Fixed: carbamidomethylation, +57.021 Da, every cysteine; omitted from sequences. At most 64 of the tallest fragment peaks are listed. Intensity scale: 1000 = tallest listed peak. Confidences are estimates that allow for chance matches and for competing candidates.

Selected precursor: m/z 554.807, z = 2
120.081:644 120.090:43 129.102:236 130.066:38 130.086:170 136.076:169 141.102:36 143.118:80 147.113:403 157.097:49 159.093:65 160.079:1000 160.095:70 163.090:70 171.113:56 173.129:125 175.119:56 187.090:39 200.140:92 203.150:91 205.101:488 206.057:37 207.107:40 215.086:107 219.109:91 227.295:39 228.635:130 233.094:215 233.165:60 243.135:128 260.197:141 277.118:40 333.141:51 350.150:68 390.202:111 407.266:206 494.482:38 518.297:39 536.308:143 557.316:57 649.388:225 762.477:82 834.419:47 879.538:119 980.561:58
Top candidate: MTNIIEFLK - 0.99
Mods: none
Matched intensity: 54%
Cleavages seen: 7 of 8
Precursor neutral mass: 1107.599 Da
Annotated peaks:
120.081:644[immonium F] 120.090:43[unknown] 129.102:236[y(1)-H2O] 130.066:38[unknown] 130.086:170[y(1)-NH3] 136.076:169[unknown] 141.102:36[unknown] 143.118:80[unknown] 147.113:403[y(1)] 157.097:49[unknown] 159.093:65[unknown] 160.079:1000[unknown] 160.095:70[unknown] 163.090:70[unknown] 171.113:56[unknown] 173.129:125[unknown] 175.119:56[unknown] 187.090:39[unknown] 200.140:92[unknown] 203.150:91[unknown] 205.101:488[a(2)] 206.057:37[unknown] 207.107:40[unknown] 215.086:107[b(2)-H2O] 219.109:91[unknown] 227.295:39[unknown] 228.635:130[unknown] 233.094:215[b(2)] 233.165:60[unknown] 243.135:128[internal-IE] 260.197:141[y(2)] 277.118:40[internal-EF] 333.141:51[unknown] 350.150:68[unknown] 390.202:111[internal-IEF] 407.266:206[y(3)] 494.482:38[unknown] 518.297:39[y(4)-H2O] 536.308:143[y(4)] 557.316:57[unknown] 649.388:225[y(5)] 762.477:82[y(6)] 834.419:47[unknown] 879.538:119[unknown] 980.561:58[unknown]

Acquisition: Digestion: trypsin. Spectra were recorded on Q Exactive HF using HCD fragmentation.